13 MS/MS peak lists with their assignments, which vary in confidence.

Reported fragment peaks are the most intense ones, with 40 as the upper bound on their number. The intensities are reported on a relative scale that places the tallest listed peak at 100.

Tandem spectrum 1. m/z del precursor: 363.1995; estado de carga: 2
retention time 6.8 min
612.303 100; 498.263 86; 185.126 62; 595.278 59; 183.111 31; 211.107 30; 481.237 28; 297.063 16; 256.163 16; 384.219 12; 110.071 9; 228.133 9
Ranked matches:
- IAK[Label:13C(6)15N(2)]EEGA, 30%
Matched peaks: 185.126 (b2), 595.278 (y6-NH3), 612.303 (y6)

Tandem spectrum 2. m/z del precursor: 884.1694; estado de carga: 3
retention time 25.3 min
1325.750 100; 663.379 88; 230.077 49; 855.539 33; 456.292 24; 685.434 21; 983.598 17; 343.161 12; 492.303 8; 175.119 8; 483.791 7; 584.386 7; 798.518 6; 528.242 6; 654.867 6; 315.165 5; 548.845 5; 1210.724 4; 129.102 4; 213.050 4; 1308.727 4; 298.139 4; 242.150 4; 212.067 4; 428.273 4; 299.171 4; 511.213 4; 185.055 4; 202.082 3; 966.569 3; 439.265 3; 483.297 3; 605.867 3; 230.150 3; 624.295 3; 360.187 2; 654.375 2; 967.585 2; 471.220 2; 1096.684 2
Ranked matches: no peptide assigned

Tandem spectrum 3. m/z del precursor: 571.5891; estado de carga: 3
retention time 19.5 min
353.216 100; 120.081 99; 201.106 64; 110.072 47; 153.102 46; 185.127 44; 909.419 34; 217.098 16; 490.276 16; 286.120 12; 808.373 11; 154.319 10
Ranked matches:
- FDPMGQQTC[Carbamidomethyl]SAHPAR[Label:13C(6)15N(4)], 90%
Calculated mass: 1711.7434 Da
Precursor mass error: +1.2 ppm
Matched intensity: 73%
Bonds covered: 5 of 14
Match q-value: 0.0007
Matched peaks: 110.072 (imm. H), 120.081 (imm. F), 185.127 (y1), 286.120 (internal PMG), 353.216 (y3), 490.276 (y4), 808.373 (y7), 909.419 (y8)

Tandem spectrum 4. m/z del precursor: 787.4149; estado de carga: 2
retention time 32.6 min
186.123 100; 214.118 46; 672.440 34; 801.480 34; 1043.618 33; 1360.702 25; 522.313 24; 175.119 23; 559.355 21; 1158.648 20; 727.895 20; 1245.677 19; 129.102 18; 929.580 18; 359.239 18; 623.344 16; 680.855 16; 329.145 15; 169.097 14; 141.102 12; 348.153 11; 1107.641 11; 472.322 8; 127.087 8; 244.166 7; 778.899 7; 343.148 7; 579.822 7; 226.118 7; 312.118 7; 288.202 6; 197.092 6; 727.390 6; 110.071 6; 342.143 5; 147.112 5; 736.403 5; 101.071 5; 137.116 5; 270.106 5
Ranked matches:
- NVDSN[Deamidated]NKELSIAIR, 99%
Calculated mass: 1572.8107 Da
Precursor mass error: +2.9 ppm
Matched intensity: 76%
Bonds covered: 12 of 13
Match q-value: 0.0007
Matched peaks: 175.119 (y1), 186.123 (a2), 197.092 (b2-NH3), 214.118 (b2), 288.202 (y2), 312.118 (b3-NH3), 329.145 (b3), 359.239 (y3), 472.322 (y4), 522.313 (y9 2+), 559.355 (y5), 579.822 (y10 2+), 623.344 (y11 2+), 672.440 (y6), 680.855 (y12 2+), 778.899 (precursor-NH3 2+), 801.480 (y7), 929.580 (y8), 1043.618 (y9), 1158.648 (y10), 1245.677 (y11), 1360.702 (y12)

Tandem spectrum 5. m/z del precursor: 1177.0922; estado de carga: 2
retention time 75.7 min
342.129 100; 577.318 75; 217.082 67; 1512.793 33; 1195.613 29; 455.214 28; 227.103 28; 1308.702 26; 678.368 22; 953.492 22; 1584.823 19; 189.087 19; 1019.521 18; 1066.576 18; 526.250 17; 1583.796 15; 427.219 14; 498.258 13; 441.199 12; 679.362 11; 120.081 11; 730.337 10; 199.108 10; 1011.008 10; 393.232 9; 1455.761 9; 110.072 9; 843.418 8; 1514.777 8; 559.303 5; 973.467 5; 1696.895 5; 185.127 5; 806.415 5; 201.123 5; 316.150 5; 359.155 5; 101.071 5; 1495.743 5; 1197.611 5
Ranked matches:
- SEVPEDLAGFIELFQTPSHTK[Label:13C(6)15N(2)], 99%
Calculated mass: 2352.1729 Da
Precursor mass error: -1.3 ppm
Matched intensity: 82%
Bonds covered: 11 of 20
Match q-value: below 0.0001
Matched peaks: 101.071 (imm. Q), 110.072 (imm. H), 120.081 (imm. F), 185.127 (internal LA), 189.087 (a2), 199.108 (internal TP), 217.082 (b2), 227.103 (internal PE), 316.150 (b3), 342.129 (internal PED), 393.232 (y3), 441.199 (internal VPED), 455.214 (internal EVPE), 526.250 (internal PEDLA), 559.303 (y5-H2O), 577.318 (y5), 678.368 (y6), 953.492 (y8), 1011.008 (y18-NH3 2+), 1019.521 (y18 2+), 1066.576 (y9), 1195.613 (y10), 1308.702 (y11), 1455.761 (y12), 1512.793 (y13)

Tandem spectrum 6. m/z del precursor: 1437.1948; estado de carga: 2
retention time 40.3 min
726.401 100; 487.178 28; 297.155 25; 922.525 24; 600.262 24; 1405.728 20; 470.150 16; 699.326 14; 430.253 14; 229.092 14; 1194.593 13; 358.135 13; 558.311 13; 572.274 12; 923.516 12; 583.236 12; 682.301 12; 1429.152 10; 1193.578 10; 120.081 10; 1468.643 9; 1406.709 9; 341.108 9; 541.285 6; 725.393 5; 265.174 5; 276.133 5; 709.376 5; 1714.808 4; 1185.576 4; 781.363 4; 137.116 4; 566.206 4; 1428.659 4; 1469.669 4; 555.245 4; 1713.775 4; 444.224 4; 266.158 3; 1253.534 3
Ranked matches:
- NNEELVVSASC[Carbamidomethyl]K[Label:13C(6)15N(2)]EPEQEPVPAQFQK[Label:13C(6)15N(2)], 90%
Calculated mass: 2872.3884 Da
Precursor mass error: -4.6 ppm
Matched intensity: 77%
Bonds covered: 10 of 24
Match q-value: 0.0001
Matched peaks: 120.081 (imm. F), 137.116 (y1-H2O), 229.092 (b2), 265.174 (y2-H2O), 266.158 (y2-NH3), 276.133 (internal QF), 297.155 (internal PAQ), 341.108 (b3-NH3), 358.135 (b3), 430.253 (y3), 444.224 (internal PAQF), 470.150 (b4-NH3), 487.178 (b4), 541.285 (y4-NH3), 558.311 (y4), 583.236 (b5-NH3), 600.262 (b5), 682.301 (b6-NH3), 699.326 (b6), 709.376 (y6-NH3), 726.401 (y6), 781.363 (b7-NH3), 922.525 (y8), 1405.728 (y12)

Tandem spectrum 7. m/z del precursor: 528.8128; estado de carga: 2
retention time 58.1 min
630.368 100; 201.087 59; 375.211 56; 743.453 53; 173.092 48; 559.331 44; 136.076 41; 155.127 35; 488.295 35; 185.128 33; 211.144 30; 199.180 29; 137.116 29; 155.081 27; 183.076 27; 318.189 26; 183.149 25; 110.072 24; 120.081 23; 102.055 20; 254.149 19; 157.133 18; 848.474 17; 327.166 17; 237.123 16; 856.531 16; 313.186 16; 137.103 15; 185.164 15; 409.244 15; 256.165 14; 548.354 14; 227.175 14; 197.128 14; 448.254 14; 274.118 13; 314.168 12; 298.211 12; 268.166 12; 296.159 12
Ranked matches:
- EALLAALGYK[Label:13C(6)15N(2)], 99%
Calculated mass: 1055.6106 Da
Precursor mass error: +0.4 ppm
Matched intensity: 72%
Bonds covered: 8 of 9
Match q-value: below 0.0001
Matched peaks: 102.055 (a1), 136.076 (imm. Y), 137.116 (y1-H2O), 155.127 (y1), 157.133 (internal AL-CO), 173.092 (a2), 183.076 (b2-H2O), 185.128 (internal AL), 199.180 (internal LL-CO), 201.087 (b2), 227.175 (internal LL), 256.165 (internal LAA), 296.159 (b3-H2O), 298.211 (internal ALL), 313.186 (internal AALG), 314.168 (b3), 318.189 (y2), 375.211 (y3), 409.244 (b4-H2O), 488.295 (y4), 559.331 (y5), 630.368 (y6), 743.453 (y7), 856.531 (y8)

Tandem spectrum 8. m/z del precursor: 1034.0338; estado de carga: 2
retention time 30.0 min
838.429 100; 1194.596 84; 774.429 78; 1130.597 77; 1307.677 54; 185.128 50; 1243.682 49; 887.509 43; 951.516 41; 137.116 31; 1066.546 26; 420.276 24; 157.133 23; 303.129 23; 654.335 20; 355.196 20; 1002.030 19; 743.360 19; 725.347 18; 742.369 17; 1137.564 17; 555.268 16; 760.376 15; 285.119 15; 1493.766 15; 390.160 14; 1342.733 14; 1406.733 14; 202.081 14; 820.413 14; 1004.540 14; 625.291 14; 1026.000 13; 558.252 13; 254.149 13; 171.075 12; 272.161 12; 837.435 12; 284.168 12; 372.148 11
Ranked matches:
- LASTNSSVLGADLPSSM[Oxidation]K[Label:13C(6)15N(2)]EK[Label:13C(6)15N(2)], 98%
Calculated mass: 2066.0536 Da
Precursor mass error: -0.3 ppm
Matched intensity: 89%
Bonds covered: 13 of 19
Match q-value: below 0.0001
Matched peaks: 137.116 (y1-H2O), 157.133 (a2), 185.128 (b2), 202.081 (internal NS), 254.149 (b3-H2O), 272.161 (b3), 284.168 (y2), 285.119 (internal STN-H2O), 303.129 (internal STN), 355.196 (b4-H2O), 390.160 (internal STNS), 420.276 (y3), 555.268 (internal PSSM[Oxidation]K[Label:13C(6)15N(2)]), 654.335 (y5), 742.369 (b8-H2O), 743.360 (b8-NH3), 760.376 (b8), 774.429 (y7-CH4SO), 820.413 (y7-H2O), 838.429 (y7), 887.509 (y8-CH4SO), 951.516 (y8), 1002.030 (precursor-CH4SO 2+), 1066.546 (y9), 1130.597 (y11-CH4SO), 1137.564 (y10), 1194.596 (y11), 1243.682 (y12-CH4SO), 1307.677 (y12), 1406.733 (y13), 1493.766 (y14)

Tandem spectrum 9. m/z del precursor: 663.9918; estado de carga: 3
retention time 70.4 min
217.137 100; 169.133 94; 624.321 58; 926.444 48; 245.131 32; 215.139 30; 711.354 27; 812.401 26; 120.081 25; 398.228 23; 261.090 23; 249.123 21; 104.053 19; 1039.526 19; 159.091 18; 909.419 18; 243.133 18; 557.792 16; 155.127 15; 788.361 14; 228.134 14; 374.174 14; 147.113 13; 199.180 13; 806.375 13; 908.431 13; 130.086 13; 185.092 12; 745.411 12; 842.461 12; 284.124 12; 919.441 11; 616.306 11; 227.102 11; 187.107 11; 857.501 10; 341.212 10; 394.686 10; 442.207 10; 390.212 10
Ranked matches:
- IMEFTTTLLNTSPEGWK with a sodium ion in place of a proton (+21.982 Da) (unlocalised), 30%
Matched peaks: 104.053 (imm. M), 120.081 (imm. F), 130.086 (y1-NH3), 147.113 (y1), 159.091 (imm. W), 217.137 (a2), 245.131 (b2), 374.174 (b3), 390.212 (y3), 806.375 (b7-H2O)

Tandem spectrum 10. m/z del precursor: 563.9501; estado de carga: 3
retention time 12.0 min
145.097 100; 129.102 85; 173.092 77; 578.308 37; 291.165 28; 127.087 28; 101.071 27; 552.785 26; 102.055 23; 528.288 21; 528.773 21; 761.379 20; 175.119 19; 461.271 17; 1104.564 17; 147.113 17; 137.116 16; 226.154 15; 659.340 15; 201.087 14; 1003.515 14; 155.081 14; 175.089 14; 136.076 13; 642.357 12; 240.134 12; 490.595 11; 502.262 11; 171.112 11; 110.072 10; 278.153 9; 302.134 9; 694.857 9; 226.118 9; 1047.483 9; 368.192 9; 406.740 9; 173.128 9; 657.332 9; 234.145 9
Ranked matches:
- TAEAGGVTGK[Carbamidomethyl]GQDGIGSK, 65%
- TAEAGGVTGKGQD[Carbamidomethyl]GIGSK, 5%
Matched peaks, taking the likeliest candidate: 101.071 (imm. Q), 102.055 (imm. E), 129.102 (y1-H2O), 145.097 (a2), 147.113 (y1), 155.081 (b2-H2O), 171.112 (internal GI), 173.092 (b2), 201.087 (internal AE), 234.145 (y2), 291.165 (y3), 302.134 (b3), 461.271 (y5), 502.262 (y10 2+), 552.785 (y11 2+), 659.340 (y14 2+), 694.857 (y15 2+), 761.379 (y8), 1003.515 (y10), 1104.564 (y11)

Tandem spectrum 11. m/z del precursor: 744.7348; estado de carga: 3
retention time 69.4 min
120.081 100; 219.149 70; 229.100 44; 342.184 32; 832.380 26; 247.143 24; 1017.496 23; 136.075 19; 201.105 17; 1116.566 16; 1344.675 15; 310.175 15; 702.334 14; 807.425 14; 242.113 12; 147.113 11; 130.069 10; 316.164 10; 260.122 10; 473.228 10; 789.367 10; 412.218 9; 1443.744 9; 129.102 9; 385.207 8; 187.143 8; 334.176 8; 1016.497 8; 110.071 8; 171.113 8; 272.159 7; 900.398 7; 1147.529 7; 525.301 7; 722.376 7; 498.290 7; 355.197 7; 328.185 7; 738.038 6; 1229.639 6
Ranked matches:
- VFSATLGLVDIVK[Carbamidomethyl]GTNSYYK, 75%
Matched peaks: 120.081 (imm. F), 129.102 (y1-H2O), 136.075 (imm. Y), 147.113 (y1), 171.113 (internal LG), 219.149 (a2), 242.113 (internal SAT-H2O), 247.143 (b2), 260.122 (internal SAT), 272.159 (internal TLG), 310.175 (y2), 316.164 (b3-H2O), 328.185 (internal LVD), 334.176 (b3), 385.207 (internal GLVD), 722.376 (y12 2+), 807.425 (y14 2+), 832.380 (y7), 1017.496 (y8), 1116.566 (y9), 1229.639 (y10), 1344.675 (y11), 1443.744 (y12)

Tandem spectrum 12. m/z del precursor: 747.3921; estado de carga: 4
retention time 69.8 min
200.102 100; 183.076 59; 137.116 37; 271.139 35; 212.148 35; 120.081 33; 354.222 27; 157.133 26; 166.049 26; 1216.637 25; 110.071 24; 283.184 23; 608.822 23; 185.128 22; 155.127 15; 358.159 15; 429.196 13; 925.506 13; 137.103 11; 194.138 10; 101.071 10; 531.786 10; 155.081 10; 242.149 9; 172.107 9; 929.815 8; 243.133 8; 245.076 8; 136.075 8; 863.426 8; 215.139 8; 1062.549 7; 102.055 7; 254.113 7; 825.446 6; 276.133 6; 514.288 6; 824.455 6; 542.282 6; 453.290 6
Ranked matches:
- AQALEDLAGFK[Label:13C(6)15N(2)]ELFQTPGHTEELVAAGK[Label:13C(6)15N(2)], 90%
Calculated mass: 2985.5418 Da
Precursor mass error: -0.9 ppm
Matched intensity: 89%
Bonds covered: 11 of 27
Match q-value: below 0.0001
Matched peaks: 101.071 (imm. Q), 102.055 (imm. E), 110.071 (imm. H), 120.081 (imm. F), 137.116 (y1-H2O), 155.081 (internal PG), 155.127 (y1), 157.133 (internal AL-CO), 172.107 (a2), 183.076 (b2-NH3), 185.128 (internal AL), 194.138 (y2-H2O), 200.102 (b2), 212.148 (y2), 215.139 (internal LE-CO), 242.149 (internal LAG), 243.133 (internal LE), 245.076 (internal ED), 254.113 (b3-NH3), 271.139 (b3), 276.133 (internal FQ), 283.184 (y3), 354.222 (y4), 358.159 (internal LED), 429.196 (internal ALED), 453.290 (y5), 531.786 (y10 2+), 608.822 (y12 2+), 824.455 (y8), 925.506 (y9), 929.815 (y26 3+), 1216.637 (y12)

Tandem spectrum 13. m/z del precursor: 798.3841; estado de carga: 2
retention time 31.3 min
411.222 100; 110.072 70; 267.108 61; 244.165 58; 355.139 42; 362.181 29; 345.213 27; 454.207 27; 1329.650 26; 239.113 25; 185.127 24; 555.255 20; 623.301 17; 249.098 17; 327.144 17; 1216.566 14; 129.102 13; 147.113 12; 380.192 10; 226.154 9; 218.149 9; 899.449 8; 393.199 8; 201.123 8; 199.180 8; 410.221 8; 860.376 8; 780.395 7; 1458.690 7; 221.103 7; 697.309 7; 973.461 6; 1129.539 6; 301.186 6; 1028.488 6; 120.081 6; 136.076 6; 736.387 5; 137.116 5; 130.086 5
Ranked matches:
- HELSTEYIPDPER[Label:13C(6)15N(4)], 99%
Calculated mass: 1594.7503 Da
Precursor mass error: +2.1 ppm
Matched intensity: 61%
Bonds covered: 10 of 12
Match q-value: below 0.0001
Matched peaks: 110.072 (imm. H), 136.076 (imm. Y), 185.127 (y1), 201.123 (internal LS), 239.113 (a2), 249.098 (b2-H2O), 267.108 (b2), 362.181 (b3-H2O), 380.192 (b3), 411.222 (y3), 623.301 (y5), 697.309 (b6), 736.387 (y6), 860.376 (b7), 899.449 (y7), 973.461 (b8), 1028.488 (y8), 1129.539 (y9), 1216.566 (y10), 1329.650 (y11), 1458.690 (y12)

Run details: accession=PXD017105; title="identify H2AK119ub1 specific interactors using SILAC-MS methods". This one is from Homo sapiens. The study seeks nuclear proteins that bind specifically to nucleosomes carrying H2A lysine 119 monoubiquitination. Immobilised unmodified H2A or H2AK119ub1 mononucleosomes were incubated with SILAC light or heavy 293T nuclear extracts, and the pull-downs were combined and analysed in forward and label-swapped reverse experiments, each in duplicate. Experimental condition: strain: HEK293T; material: nuclear extract pull-down; extract: mononucleosome pull-down, in-gel digest; bait: H2AK119ub1 mononucleosome and unmodified H2A mononucleosome mixed. Enzyme: trypsin. Peptides were fragmented with HCD and the spectra were recorded on Q Exactive.